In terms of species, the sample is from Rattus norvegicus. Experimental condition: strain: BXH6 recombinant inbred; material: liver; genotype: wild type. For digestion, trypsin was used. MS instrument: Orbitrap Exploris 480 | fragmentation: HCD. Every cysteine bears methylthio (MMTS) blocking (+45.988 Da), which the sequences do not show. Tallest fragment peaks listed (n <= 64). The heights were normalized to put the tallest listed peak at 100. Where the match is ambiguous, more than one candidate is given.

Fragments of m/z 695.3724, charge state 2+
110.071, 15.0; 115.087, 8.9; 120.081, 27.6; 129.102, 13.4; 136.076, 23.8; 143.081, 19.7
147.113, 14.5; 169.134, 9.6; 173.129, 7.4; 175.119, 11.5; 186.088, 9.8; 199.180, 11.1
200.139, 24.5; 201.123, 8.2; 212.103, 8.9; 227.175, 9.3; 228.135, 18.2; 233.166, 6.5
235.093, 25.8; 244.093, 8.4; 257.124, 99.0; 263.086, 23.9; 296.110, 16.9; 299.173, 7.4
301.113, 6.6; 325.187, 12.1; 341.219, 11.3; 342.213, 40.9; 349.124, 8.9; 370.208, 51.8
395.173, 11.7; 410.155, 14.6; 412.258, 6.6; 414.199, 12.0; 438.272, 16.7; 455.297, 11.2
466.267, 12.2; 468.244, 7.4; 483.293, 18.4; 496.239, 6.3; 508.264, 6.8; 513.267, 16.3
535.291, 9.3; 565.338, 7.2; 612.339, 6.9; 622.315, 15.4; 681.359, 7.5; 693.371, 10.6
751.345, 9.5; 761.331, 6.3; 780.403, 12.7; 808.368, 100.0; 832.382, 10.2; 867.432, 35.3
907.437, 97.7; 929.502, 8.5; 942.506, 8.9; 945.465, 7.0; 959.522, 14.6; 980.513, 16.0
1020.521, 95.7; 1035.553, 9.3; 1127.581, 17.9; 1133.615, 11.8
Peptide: AANILVGENLVCK (prob. 0.90)
PTMs: only the fixed ones; Molecular formula: C59H104N16O18S2; Error: +10.5 ppm; Observed mass: 1388.730 Da; Residues the ladder does not order: E8-N9, L10-V11
Interpreted peaks:
  147.113 y1+
  296.110 y2+
  508.264 y4+
  751.345 y6+
  808.368 y7+
  907.437 y8+
  1020.521 y9+
  1133.615 y10+
  143.081 b2+
  257.124 b3+
  370.208 b4+
  483.293 b5+
  129.102 y1-H2O+
  466.267 b5-NH3+
  565.338 b6-NH3+
  115.087 a2+
  342.213 a4+
  455.297 a5+
  186.088 int AN
  199.180 int IL-CO
  200.139 int NI-CO
  227.175 int IL
  228.135 int NI
  244.093 int EN
  299.173 int ANI
  301.113 int GEN
  341.219 int NIL
  412.258 int ANIL
  414.199 int GENL